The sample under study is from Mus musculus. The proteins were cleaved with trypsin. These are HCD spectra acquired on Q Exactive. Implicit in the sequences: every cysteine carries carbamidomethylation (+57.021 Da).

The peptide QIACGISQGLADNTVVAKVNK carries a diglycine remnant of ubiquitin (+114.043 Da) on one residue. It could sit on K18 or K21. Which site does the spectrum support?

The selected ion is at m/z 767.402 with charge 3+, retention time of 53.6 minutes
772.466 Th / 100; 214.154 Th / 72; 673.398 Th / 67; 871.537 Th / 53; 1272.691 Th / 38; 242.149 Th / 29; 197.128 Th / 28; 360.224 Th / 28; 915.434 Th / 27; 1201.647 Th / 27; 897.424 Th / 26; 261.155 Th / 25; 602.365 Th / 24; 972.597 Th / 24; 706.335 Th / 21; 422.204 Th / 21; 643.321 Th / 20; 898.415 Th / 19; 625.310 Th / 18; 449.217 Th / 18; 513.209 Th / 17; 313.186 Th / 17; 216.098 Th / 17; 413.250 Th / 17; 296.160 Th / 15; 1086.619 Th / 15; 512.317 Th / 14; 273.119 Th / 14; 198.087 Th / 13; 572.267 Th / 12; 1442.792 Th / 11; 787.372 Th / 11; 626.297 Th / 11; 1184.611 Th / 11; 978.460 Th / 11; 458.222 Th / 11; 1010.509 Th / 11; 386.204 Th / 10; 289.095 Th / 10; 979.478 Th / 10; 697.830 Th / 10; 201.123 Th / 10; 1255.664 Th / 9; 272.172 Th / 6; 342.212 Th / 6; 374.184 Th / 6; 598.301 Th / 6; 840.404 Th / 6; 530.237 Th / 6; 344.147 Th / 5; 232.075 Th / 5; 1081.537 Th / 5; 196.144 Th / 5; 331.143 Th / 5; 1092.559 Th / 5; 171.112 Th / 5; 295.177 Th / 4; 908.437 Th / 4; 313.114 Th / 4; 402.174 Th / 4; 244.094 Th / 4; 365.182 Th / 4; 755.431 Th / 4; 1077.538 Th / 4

The residue carrying it is K18: QIACGISQGLADNTVVAK[+114.0429]VNK. Putting the modification on K18 matches y3 at 360.224 and b20^2 at 1077.538; putting it on K21 does not.

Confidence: 99%
Labelled peaks:
y2 261.155
y3 360.224
y4 602.365
y5 673.398
y6 772.466
y7 871.537
y9 1086.619
y10 1201.647
y11 1272.691
y13 1442.792
b2 242.149
b3 313.186
b5 530.237
b6 643.321
b9 915.434
b20^2 1077.538
y3-H2O 342.212
y6-NH3 755.431
y10-NH3 1184.611
y11-NH3 1255.664
b3-H2O 295.177
b3-NH3 296.160
b5-NH3 513.209
b6-H2O 625.310
b6-NH3 626.297
b8-H2O 840.404
b9-H2O 897.424
b9-NH3 898.415
b10-H2O 1010.509
b11-H2O 1081.537
a2 214.154
internal GI 171.112
internal SQ-H2O 198.087
internal IS 201.123
internal SQ 216.098
internal AC 232.075
internal SQG 273.119
internal ACG 289.095
internal CGI 331.143
internal GISQ 386.204
internal VAK[+114.0429] 413.250
internal VVAK[+114.0429] 512.317